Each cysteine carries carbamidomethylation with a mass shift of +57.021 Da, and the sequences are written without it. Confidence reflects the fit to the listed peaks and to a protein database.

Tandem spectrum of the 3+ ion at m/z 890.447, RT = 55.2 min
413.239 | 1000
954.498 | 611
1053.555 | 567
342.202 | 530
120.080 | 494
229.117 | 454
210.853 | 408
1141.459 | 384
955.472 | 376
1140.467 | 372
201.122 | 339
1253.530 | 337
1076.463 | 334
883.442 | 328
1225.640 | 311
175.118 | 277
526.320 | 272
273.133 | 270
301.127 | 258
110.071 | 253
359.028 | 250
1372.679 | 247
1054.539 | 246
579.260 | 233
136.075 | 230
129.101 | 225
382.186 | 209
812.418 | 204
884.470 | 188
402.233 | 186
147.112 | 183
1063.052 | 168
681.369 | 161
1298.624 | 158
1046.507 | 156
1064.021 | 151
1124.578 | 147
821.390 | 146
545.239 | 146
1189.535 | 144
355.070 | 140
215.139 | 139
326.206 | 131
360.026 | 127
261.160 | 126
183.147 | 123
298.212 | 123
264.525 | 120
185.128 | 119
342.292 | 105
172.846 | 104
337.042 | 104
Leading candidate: FPHYPLEADNIFTAVAAMHQQLR, very high
Elemental formula: C122H181N33O33S | Theoretical neutral mass: 2668.3220 Da | Share of listed intensity explained: 36% | Bonds covered: 11 of 22 | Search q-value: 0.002 | Observed mass: 2668.319 Da
Marked peaks:
175.12 y1
681.37 y5
812.42 y6
883.44 y7
954.50 y8
1053.56 y9
1124.58 y10
1225.64 y11
1063.05 y19++
382.19 b3
273.13 b4++
955.47 b8
1054.54 y19-NH3++
110.07 imm. H
120.08 imm. F
136.08 imm. Y

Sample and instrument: Protein cleavage by trypsin. Data were collected on Q Exactive HF-X.